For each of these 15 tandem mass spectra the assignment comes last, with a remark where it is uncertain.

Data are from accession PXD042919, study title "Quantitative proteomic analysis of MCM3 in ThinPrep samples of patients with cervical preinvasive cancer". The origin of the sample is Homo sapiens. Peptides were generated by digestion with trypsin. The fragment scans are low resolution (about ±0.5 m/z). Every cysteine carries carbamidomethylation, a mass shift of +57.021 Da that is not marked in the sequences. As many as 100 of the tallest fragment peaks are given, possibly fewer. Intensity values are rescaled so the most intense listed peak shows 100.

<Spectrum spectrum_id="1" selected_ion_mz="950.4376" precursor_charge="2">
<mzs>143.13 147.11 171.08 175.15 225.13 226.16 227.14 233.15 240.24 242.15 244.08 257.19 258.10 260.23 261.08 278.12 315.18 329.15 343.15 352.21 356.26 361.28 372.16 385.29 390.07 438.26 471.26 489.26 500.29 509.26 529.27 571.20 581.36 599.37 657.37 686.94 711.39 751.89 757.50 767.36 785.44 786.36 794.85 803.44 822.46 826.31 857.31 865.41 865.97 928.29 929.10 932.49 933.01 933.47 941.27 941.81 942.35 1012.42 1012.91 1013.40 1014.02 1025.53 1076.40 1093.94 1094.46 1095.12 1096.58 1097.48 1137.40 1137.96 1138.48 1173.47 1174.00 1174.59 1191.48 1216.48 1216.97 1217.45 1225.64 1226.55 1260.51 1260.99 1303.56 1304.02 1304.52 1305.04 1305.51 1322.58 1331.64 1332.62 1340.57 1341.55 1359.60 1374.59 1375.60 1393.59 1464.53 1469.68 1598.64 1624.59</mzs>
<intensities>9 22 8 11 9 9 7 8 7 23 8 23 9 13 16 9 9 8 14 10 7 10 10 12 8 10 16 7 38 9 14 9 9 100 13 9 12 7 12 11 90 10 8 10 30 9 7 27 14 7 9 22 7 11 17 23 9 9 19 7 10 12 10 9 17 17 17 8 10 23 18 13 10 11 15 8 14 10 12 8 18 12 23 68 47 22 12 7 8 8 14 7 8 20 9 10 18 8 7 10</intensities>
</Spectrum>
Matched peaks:
143.13	a2
147.11	y1
171.08	b2
242.15	y2-H2O
260.23	y2
343.15	y3-H2O
361.28	y3
657.37	b6-H2O
857.31	b8-H2O
865.41	y7
1025.53	y8
1096.58	y9
1097.48	y9 iso1
1225.64	y10
1226.55	y10 iso1
1322.58	y11-H2O
1340.57	y11
1341.55	y11 iso1
1359.60	b12-NH3
1469.68	y12
1598.64	y13
Possible peptides:
1) GIMEEDEACGRQYTLK	0.90
Precursor error: +5.5 ppm
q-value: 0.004
Protein: Junction plakoglobin (JUP, P14923)

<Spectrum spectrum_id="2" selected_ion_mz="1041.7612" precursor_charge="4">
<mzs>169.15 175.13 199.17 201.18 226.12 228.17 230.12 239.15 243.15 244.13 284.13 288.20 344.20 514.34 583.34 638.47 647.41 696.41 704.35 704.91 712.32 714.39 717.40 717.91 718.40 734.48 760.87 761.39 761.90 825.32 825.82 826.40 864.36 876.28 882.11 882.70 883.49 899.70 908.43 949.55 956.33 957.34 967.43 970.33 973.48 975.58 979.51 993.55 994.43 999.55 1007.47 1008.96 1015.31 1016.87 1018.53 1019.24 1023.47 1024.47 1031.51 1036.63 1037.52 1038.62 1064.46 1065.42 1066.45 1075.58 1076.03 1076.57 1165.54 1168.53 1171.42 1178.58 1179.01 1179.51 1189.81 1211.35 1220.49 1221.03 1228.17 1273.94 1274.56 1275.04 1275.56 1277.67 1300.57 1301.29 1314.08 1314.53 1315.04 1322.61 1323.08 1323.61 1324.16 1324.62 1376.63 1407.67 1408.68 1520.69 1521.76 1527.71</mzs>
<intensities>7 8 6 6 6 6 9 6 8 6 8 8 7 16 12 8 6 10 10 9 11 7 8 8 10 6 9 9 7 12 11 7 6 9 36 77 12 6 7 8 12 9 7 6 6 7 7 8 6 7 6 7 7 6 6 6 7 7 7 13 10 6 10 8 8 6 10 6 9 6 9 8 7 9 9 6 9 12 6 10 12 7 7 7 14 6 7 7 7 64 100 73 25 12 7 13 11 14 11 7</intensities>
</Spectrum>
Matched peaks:
175.13	y1
201.18	a2
288.20	y2
514.34	y4
583.34	b11^2+
647.41	b12^2+
696.41	y6-H2O
704.35	b13^2+
712.32	b6
714.39	y6
760.87	b14^2+
825.32	b7
882.11	y25^3+
908.43	y8
975.58	b9-H2O
979.51	y9
993.55	b9
994.43	b9 iso1
1064.46	b10
1065.42	b10 iso1
1165.54	b11
1274.56	y24^2+
1323.08	y25^2+
1407.67	b13
1408.68	b13 iso1
1520.69	b14
1521.76	b14 iso1
1527.71	y14
Possible peptides:
1) DIHSVCLPAATQNIPPGSTAYVTGWGAQEYAGHTVPELR	0.90
Precursor error: -0.3 ppm
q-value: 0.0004
Protein: Transmembrane protease serine 11D (TMPRSS11D, O60235)

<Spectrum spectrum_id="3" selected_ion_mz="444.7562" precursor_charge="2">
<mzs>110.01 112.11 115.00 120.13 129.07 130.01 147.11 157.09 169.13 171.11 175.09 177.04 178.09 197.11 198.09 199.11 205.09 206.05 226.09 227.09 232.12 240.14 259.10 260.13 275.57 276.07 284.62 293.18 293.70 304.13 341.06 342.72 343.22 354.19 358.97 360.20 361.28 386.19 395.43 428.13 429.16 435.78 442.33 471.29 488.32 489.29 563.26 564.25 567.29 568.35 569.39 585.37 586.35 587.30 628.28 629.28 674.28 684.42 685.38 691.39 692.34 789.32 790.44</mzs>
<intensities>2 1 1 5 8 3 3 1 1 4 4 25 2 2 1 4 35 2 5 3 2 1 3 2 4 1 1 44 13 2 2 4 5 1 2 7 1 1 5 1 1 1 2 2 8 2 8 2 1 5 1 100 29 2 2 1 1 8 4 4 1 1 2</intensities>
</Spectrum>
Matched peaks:
120.13	imm(F)
175.09	y1
177.04	a2
205.09	b2
293.18	y5^2+
304.13	b3
342.72	y6^2+
343.22	y3-NH3
360.20	y3
361.28	y3 iso1
488.32	y4
489.29	y4 iso1
568.35	y5-NH3
569.39	y5-NH3 iso1
585.37	y5
586.35	y5 iso1
684.42	y6
685.38	y6 iso1
Possible peptides:
1) GFVPQKGR	0.98
Precursor error: +0.1 ppm
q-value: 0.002
Protein: Alpha-2-macroglobulin-like protein 1 (A2ML1, A8K2U0)

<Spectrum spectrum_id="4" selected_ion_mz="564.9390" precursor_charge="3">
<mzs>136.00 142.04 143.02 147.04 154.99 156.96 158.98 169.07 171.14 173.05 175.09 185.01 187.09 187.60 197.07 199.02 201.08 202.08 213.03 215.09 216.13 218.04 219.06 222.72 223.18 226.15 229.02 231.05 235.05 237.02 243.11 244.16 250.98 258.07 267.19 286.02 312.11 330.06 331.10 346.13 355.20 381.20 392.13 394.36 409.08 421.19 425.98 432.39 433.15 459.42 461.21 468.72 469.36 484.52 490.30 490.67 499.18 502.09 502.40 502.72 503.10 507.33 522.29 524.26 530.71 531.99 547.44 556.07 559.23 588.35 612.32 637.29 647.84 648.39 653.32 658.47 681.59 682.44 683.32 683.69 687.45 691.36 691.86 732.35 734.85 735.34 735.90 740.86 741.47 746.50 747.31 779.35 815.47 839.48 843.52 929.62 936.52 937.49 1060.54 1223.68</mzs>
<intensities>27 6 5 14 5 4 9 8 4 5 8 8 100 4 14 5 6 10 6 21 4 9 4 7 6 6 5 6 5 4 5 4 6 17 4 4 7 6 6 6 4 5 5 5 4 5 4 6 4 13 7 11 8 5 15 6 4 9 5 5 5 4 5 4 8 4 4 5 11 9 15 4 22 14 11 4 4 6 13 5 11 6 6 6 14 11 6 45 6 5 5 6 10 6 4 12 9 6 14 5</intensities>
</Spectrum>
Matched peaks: no assignments
Possible peptides: none found

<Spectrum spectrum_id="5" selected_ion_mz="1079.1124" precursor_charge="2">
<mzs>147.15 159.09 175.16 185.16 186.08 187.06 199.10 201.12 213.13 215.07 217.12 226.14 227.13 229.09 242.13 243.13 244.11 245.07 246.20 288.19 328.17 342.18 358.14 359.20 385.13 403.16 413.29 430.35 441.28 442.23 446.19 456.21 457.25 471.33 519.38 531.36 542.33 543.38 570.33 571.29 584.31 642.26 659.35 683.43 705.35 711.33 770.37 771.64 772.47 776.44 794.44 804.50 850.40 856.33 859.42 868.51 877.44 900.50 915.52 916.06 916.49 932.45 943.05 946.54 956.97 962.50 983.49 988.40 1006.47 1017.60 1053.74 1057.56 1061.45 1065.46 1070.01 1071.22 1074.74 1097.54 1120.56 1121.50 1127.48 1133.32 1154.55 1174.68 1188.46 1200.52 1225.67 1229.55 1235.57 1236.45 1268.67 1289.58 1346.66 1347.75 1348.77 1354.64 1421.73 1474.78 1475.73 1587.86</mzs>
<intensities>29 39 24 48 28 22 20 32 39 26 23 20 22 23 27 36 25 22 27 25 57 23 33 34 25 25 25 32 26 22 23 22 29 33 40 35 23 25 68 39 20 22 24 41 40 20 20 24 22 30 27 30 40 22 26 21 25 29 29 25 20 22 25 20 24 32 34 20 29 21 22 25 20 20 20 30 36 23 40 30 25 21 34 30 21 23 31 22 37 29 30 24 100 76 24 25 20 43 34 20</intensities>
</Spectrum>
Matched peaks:
147.15	y1
185.16	a2
213.13	b2
229.09	y2-NH3
246.20	y2
328.17	b3
342.18	y3-NH3
359.20	y3
413.29	a4 or y4-NH3
430.35	y4
441.28	b4
531.36	y5
542.33	a5
570.33	b5
683.43	b6
794.44	b7-NH3
804.50	y7
850.40	b8-H2O
868.51	b8
915.52	y8-NH3 or y16^2+
932.45	y8
983.49	b9
1061.45	y9
1070.01	parent-H2O^2+
1174.68	y10
1225.67	b11
1289.58	y11
1346.66	y12
1347.75	y12 iso1
1474.78	y13
1475.73	y13 iso1
1587.86	y14
Possible peptides:
1) VLDLELKGDIEKCLTAIVK	0.99
Precursor error: -1.1 ppm
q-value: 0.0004
Protein: Annexin A1 (ANXA1, P04083)

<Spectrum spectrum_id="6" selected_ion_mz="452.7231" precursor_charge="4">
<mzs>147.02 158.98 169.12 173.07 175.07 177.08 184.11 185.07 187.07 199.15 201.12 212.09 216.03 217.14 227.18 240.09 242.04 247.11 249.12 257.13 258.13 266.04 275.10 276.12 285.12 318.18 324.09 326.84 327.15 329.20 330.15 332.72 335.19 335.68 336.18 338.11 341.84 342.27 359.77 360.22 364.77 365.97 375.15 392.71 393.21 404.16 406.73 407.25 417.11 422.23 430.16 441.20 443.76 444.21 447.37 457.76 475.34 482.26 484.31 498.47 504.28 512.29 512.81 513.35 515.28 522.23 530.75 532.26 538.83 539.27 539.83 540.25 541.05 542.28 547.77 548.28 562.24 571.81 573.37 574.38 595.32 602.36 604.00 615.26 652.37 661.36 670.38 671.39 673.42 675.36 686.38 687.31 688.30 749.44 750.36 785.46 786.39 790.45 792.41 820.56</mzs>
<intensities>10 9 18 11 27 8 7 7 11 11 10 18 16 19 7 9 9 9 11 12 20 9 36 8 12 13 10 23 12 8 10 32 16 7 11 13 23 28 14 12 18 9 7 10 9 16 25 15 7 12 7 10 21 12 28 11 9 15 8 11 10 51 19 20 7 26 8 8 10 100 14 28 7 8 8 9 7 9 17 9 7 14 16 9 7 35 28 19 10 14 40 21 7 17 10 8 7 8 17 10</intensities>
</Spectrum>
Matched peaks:
175.07	y1
247.11	a2
275.10	b2
335.19	y2
422.23	b3
482.26	y3
512.29	b8^2+ or y12^3+
539.27	y4
675.36	b5
686.38	y5
687.31	y5 iso1
785.46	y6
Possible peptides:
1) HHFPRHPNVFGFCR	0.99
Precursor error: -0.2 ppm
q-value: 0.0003
Protein: Histidine-rich glycoprotein (HRG, P04196)

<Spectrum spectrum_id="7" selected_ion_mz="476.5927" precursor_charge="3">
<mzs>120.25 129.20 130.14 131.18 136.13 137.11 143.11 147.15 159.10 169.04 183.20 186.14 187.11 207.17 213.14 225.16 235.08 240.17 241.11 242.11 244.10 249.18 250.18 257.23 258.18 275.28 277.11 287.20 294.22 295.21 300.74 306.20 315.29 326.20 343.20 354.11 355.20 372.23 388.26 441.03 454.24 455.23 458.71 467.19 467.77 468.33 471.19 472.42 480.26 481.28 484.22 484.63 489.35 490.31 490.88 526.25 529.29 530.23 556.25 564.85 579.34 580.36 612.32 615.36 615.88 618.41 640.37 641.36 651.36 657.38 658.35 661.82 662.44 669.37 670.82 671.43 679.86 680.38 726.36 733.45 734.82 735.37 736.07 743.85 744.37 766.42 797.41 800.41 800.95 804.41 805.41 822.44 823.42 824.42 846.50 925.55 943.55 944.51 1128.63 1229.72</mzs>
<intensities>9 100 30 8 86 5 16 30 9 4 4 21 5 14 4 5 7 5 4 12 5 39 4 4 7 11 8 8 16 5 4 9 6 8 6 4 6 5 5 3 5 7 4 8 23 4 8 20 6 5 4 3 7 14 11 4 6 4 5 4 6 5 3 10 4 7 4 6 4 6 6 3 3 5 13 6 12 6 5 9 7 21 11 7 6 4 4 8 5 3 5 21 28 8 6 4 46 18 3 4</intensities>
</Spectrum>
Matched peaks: no assignments
Possible peptides: unassigned

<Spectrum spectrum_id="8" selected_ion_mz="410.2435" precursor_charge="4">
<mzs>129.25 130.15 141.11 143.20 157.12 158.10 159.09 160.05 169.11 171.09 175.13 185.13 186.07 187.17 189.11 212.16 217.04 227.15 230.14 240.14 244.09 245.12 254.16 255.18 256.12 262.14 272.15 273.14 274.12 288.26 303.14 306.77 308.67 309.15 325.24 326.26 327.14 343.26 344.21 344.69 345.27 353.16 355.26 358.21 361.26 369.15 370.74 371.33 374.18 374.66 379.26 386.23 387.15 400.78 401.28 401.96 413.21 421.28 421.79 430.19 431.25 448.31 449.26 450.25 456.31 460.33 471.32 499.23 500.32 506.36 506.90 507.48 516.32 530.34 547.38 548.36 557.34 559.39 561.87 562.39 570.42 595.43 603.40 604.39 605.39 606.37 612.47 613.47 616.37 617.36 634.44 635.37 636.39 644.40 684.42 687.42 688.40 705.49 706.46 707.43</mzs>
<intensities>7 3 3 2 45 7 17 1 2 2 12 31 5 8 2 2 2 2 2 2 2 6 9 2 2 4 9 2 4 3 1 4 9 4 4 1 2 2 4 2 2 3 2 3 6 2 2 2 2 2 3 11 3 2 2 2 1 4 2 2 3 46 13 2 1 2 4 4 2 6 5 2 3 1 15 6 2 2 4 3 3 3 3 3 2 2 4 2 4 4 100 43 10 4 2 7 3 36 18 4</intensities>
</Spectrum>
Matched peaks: no assignments
Possible peptides: unidentified

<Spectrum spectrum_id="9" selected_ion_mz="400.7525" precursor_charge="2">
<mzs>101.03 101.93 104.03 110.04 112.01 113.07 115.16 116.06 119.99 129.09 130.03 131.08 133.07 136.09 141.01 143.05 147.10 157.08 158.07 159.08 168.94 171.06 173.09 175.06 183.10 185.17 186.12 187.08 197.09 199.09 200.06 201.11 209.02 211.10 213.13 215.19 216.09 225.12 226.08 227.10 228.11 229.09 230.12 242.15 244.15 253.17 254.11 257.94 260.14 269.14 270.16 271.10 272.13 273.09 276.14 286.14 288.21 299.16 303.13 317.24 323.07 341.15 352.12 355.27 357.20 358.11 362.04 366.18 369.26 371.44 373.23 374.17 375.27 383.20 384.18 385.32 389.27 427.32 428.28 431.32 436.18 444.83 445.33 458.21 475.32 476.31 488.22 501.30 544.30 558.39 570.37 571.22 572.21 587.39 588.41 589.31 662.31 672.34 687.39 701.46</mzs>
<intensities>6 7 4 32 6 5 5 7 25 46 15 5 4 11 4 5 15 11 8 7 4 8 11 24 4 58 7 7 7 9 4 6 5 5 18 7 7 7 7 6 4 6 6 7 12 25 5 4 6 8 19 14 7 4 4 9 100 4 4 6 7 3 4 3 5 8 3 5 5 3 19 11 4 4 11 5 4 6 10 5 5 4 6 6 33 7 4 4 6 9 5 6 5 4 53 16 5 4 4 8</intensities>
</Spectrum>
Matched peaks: no assignments
Possible peptides: unidentified

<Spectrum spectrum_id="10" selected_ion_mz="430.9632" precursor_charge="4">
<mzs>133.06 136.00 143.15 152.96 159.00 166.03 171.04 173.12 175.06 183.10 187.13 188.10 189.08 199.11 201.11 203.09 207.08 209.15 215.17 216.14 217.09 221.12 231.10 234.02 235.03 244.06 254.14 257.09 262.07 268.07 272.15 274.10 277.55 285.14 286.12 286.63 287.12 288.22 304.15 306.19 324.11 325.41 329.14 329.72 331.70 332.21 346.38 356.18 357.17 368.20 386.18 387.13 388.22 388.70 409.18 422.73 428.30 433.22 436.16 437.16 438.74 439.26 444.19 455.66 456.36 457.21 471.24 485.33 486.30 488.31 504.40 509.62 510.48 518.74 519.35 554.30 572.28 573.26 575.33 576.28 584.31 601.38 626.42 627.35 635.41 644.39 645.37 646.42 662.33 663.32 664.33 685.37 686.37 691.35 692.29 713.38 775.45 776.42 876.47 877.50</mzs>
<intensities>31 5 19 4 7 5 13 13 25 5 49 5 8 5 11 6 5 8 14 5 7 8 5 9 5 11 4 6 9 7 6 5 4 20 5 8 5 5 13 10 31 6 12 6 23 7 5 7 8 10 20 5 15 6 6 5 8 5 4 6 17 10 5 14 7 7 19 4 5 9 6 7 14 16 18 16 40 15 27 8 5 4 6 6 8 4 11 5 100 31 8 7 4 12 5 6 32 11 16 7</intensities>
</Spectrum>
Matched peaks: no assignments
Possible peptides: none found

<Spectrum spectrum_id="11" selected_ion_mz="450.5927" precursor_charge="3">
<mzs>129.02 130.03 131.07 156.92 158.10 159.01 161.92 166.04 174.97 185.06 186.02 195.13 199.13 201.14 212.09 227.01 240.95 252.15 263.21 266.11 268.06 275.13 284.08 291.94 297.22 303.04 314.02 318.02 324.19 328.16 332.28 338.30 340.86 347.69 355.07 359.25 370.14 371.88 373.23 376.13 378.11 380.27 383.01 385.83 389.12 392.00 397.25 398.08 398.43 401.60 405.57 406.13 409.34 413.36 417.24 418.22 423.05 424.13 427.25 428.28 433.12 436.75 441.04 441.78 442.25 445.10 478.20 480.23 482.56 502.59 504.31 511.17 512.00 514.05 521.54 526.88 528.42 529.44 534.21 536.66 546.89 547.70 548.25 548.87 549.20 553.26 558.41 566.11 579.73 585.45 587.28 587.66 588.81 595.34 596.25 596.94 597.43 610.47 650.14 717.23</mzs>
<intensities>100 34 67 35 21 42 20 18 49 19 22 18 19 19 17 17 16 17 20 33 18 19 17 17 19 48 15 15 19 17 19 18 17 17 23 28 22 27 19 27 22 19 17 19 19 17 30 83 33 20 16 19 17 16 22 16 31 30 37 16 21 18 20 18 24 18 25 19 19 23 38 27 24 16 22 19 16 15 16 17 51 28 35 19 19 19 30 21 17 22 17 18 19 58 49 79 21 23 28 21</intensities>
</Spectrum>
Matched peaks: no assignments
Possible peptides: unassigned

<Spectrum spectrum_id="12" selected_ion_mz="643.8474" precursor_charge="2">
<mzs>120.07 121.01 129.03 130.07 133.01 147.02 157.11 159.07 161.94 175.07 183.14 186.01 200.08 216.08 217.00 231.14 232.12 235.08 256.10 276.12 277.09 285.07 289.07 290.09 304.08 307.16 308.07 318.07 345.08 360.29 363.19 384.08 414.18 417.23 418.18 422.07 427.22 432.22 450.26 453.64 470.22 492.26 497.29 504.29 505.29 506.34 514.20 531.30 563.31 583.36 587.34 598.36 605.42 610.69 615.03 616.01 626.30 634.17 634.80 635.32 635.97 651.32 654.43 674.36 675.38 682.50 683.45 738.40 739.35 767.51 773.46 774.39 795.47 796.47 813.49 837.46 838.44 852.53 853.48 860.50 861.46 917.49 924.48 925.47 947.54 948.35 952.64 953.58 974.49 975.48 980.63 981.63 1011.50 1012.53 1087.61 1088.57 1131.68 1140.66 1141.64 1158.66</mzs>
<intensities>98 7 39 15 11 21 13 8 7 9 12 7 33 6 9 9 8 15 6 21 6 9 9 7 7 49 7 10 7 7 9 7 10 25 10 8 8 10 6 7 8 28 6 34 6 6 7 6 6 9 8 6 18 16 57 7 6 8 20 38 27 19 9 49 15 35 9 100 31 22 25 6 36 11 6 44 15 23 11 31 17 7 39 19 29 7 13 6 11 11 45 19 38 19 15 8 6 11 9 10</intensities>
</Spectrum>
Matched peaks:
129.03	a1 or y1-H2O
147.02	y1
289.07	y2-H2O
307.16	y2
417.23	y3-H2O
470.22	b4
492.26	y4
583.36	b5
587.34	y5-H2O
605.42	y5
634.80	parent-H2O^2+
654.43	a6
682.50	b6
683.45	b6 iso1
767.51	a7
795.47	b7
796.47	b7 iso1
852.53	b8
853.48	b8 iso1
980.63	b9
981.63	b9 iso1
1140.66	b10
1141.64	b10 iso1
Possible peptides:
1) RPSEIVIGQCK	0.95
Precursor error: -0.8 ppm
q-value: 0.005
Protein: Histidine-rich glycoprotein (HRG, P04196)

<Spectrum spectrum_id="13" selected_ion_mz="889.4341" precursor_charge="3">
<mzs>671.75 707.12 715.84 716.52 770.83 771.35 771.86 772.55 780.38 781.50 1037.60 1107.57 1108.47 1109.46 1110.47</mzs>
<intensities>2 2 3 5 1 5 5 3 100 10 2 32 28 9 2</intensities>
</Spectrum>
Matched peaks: no assignments
Possible peptides: none found

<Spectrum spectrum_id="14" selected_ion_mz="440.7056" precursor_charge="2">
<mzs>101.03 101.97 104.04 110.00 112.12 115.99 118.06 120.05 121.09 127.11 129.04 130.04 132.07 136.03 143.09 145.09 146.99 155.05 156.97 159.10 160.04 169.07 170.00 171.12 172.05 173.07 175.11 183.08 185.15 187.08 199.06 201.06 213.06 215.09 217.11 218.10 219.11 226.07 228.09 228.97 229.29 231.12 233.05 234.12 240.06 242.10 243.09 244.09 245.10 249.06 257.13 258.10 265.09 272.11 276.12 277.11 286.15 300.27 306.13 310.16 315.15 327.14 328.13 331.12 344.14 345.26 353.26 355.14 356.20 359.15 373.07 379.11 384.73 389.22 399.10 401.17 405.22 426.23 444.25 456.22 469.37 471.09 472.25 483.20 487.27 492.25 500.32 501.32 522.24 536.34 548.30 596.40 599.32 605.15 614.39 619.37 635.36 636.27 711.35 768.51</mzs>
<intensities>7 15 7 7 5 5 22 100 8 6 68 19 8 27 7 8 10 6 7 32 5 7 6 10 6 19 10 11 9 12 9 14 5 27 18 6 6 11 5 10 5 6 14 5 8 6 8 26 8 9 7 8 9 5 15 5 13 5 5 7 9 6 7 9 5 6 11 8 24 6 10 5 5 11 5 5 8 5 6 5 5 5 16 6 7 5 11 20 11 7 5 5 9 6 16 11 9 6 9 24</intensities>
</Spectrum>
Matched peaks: no assignments
Possible peptides: unidentified

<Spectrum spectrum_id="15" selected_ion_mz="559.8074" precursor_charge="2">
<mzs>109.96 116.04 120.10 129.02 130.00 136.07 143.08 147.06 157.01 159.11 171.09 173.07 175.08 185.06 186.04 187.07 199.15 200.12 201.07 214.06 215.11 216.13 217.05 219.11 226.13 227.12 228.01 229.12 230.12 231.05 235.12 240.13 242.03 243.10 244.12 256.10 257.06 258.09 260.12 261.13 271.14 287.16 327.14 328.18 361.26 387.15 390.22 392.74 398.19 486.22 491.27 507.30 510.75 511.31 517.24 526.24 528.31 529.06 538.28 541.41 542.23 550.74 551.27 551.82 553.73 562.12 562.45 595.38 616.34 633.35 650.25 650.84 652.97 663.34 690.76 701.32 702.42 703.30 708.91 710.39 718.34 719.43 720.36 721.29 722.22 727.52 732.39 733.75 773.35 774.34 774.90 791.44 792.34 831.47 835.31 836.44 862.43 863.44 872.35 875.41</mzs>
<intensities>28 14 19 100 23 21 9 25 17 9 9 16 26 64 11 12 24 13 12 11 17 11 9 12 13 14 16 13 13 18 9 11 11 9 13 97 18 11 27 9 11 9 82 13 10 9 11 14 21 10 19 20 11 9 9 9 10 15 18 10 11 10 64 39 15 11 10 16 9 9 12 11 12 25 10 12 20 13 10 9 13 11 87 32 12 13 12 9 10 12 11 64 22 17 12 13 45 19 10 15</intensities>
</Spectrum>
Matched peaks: no assignments
Possible peptides: no confident match